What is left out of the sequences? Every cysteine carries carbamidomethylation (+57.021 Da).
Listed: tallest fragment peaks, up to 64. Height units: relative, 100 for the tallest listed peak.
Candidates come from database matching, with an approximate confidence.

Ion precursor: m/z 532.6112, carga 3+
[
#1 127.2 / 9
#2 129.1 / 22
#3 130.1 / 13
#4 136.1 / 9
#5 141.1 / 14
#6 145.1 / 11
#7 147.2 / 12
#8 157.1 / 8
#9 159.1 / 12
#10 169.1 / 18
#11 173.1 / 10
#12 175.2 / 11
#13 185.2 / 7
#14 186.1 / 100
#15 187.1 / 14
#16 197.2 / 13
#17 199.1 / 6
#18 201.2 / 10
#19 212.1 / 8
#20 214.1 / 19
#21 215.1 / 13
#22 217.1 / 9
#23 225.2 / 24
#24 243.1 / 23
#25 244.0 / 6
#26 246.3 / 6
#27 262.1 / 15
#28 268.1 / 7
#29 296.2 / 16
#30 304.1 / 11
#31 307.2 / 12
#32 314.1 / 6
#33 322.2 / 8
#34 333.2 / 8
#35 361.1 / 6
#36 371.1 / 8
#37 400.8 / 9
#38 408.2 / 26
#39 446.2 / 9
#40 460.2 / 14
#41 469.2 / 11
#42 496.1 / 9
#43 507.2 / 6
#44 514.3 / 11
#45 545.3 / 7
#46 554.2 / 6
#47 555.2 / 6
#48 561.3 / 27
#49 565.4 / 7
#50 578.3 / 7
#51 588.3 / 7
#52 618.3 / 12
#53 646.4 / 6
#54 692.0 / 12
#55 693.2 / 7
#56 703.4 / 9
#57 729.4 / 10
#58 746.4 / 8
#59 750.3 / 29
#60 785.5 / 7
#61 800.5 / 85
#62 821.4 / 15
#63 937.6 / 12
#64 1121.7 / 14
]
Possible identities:
  NVFNPSHPGTVITGR 99%
Precursor mass error: -6.1 ppm
Share of listed intensity explained: 44%
Cleavages seen: 11 of 14
Protein's organism: Prymnesium parvum
Explained peaks: 157.1 is y1-H2O+ | 175.2 is y1+ | 186.1 is a2+ | 197.2 is b2-NH3+ | 214.1 is b2+ | 333.2 is y3+ | 361.1 is b3+ | 400.8 is y8++ | 446.2 is y4+ | 469.2 is y9++ | 545.3 is y5+ | 554.2 is b5-H2O+ | 555.2 is b5-NH3+ | 561.3 is y11++ | 618.3 is y12++ | 646.4 is y6+ | 692.0 is y13++ | 703.4 is y7+ | 800.5 is y8+ | 937.6 is y9+ | 1121.7 is y11+

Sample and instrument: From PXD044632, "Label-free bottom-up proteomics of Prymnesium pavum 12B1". The sample originates from Prymnesium parvum. Sample details: strain: 12B1; material: lyophilized cell pellet; extract: tryptic peptides (urea/SDS lysate). Digest: trypsin. Tandem mass spectra were obtained on Orbitrap Fusion by means of HCD fragmentation. Expect fragment mass errors of up to 0.5 m/z.